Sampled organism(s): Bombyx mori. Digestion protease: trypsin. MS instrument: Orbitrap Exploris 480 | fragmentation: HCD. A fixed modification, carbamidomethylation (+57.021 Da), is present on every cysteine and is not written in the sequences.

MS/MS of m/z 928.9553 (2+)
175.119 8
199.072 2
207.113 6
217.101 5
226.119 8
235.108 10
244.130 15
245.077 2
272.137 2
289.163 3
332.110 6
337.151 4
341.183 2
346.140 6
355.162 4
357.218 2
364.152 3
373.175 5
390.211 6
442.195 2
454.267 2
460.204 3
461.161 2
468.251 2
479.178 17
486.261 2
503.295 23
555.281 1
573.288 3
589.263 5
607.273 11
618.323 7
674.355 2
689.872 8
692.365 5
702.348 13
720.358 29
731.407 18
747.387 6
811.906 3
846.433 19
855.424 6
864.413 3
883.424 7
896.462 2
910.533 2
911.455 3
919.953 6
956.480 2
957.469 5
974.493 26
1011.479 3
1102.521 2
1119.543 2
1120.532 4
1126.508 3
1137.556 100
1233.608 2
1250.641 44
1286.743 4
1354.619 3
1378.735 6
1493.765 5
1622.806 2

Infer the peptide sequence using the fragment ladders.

The precursor is at m/z 928.9553, its charge is 2+, and its neutral mass is 1855.896 Da.

y ladder as read from the C-terminus, with water plus a proton (19.018) as the base:
y1 175.119: +156.101 = R
y2 289.163: +114.044 = N
y3 390.211: +101.048 = T
y4 503.295: +113.084 = L/I
y5 618.323: +115.028 = D
y6 731.407: +113.084 = L/I
y7 846.433: +115.026 = D
y8 974.493: +128.060 = Q
y9 1137.556: +163.063 = Y
y10 1250.641: +113.085 = L/I
y11 1378.735: +128.094 = K
y12 1493.765: +115.030 = D
y13 1622.806: +129.041 = E
How far from the last y ion to MH+? 234.10 = a gap (could be A + Y, or F + S, or H + P, in either order)

b series read N-terminus first; origin at a proton (1.007):
b2 235.108: +234.101 = a gap (could be A + Y, or F + S, or H + P, in either order)
b3 364.152: +129.044 = E
b4 479.178: +115.026 = D
b5 607.273: +128.095 = K
b6 720.358: +113.085 = L/I
b7 883.424: +163.066 = Y
b8 1011.479: +128.055 = Q
b9 1126.508: +115.029 = D
b11 1354.619: +228.111 = a gap (could be D + L/I, or E + V, or M + P, in either order)

Sequence with mass gaps: [gap 234.101]EDKLYQDLDLTNR. L is written for L/I.

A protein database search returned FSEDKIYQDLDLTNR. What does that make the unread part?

Gap 234.101 -> FS (234.100)
Its calculated mass is 1855.895 Da, and the precursor gives 1855.896.

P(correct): 99%
Annotation:
  175.119 y1
  289.163 y2
  390.211 y3
  503.295 y4
  618.323 y5
  731.407 y6
  846.433 y7
  974.493 y8
  1137.556 y9
  1250.641 y10
  1378.735 y11
  689.872 y11^2
  1493.765 y12
  747.387 y12^2
  1622.806 y13
  811.906 y13^2
  855.424 y14^2
  235.108 b2
  364.152 b3
  479.178 b4
  607.273 b5
  720.358 b6
  883.424 b7
  1011.479 b8
  1126.508 b9
  1354.619 b11
  272.137 y2-17
  956.480 y8-18
  957.469 y8-17
  1119.543 y9-18
  1120.532 y9-17
  1233.608 y10-17
  217.101 b2-18
  346.140 b3-18
  589.263 b5-18
  702.348 b6-18
  207.113 a2
  692.365 a6
  919.953 prec-18^2
  244.130 DK internal
  245.077 ED internal
  332.110 SED internal
  355.162 EDK-18 internal
  373.175 EDK internal
  460.204 SEDK internal
  486.261 EDKI internal